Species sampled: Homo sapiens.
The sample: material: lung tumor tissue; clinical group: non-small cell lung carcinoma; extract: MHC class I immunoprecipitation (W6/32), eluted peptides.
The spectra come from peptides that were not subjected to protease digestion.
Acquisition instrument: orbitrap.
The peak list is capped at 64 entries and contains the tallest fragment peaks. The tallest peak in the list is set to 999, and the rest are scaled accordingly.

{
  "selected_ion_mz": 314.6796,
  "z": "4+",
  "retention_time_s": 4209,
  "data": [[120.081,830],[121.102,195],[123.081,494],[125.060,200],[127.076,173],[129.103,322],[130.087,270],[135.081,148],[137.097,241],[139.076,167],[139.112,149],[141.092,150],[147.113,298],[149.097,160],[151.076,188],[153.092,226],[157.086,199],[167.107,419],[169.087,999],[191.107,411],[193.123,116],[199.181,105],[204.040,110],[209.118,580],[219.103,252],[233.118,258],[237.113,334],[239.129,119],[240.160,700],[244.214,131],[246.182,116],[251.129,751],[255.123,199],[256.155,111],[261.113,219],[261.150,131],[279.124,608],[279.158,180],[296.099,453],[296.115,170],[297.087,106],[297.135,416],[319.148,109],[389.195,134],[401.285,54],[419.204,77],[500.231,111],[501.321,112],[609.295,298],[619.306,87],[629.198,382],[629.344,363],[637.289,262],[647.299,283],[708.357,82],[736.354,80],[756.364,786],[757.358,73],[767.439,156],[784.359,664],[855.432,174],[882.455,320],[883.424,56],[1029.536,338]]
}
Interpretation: LLFDRPMHVK, probability 0.90
PTMs: none
Formula: C58H94N16O13S
Calculated monoisotopic mass: 1254.6907 Da
Matched intensity: 16%
Bond coverage: 5 of 9
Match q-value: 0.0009
Protein match: Heterogeneous nuclear ribonucleoprotein M (HNRNPM, P52272)
Protein positions: 268-277
Measured neutral mass: 1254.689 Da
Residues whose order the peaks leave open: R5-H8
Labelled peaks: 120.081 = imm(F) | 129.103 = y1-H2O | 130.087 = y1-NH3 | 147.113 = y1 | 199.181 = a2 | 246.182 = y2 | 767.439 = y6 | 882.455 = y7 | 1029.536 = y8